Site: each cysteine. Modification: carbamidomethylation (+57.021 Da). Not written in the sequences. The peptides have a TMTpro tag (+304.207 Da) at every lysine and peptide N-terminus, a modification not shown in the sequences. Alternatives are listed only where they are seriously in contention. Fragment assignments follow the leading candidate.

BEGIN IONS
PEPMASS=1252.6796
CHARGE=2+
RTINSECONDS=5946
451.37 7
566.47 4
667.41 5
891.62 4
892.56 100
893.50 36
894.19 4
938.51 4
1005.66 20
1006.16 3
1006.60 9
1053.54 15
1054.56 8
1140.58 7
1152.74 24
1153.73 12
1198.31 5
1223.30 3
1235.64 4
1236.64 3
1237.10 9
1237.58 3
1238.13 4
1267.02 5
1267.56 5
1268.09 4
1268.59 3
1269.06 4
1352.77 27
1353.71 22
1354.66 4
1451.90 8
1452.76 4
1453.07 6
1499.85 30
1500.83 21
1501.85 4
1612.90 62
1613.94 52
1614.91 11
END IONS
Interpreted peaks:
mz,ion
451.37,y1
566.47,y2
667.41,y3
892.56,y5
1005.66,y6
1152.74,y7
1451.90,y10
938.51,b6
1053.54,b7
1140.58,b8
1352.77,b10
1499.85,b11
1612.90,b12
1235.64,b9-18
893.50,y5 13C
1054.56,b7 13C
1153.73,y7 13C
1353.71,b10 13C
1452.76,y10 13C
1500.83,b11 13C
1613.94,b12 13C
Sequence: AQGFTEDSIVFLPQTDK (confidence 99%)
Modifications: only the fixed ones
Molecular formula: C101[13C]14H180N22[15N]4O35
Calculated mass: 2503.3456 Da
Mass error: -0.4 ppm
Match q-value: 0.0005
Observed mass: 2503.345 Da

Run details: The sample was obtained from Macaca mulatta. Seminal fluid proteins digested on S-Trap micro with trypsin, labelled with TMTpro 18-plex in two plexes with pooled references; 2D reversed-phase fractionation (20 fractions), 140-min LC, Orbitrap Fusion SPS-MS3. The sample: run type: fraction series; material: seminal fluid; mixed conditions: pre-THC, moderate THC, heavy THC and post-discontinuation samples plus pooled reference. Protein digestion was performed with trypsin. The instrument was Orbitrap Fusion. Fragment m/z values are accurate only to about 0.5.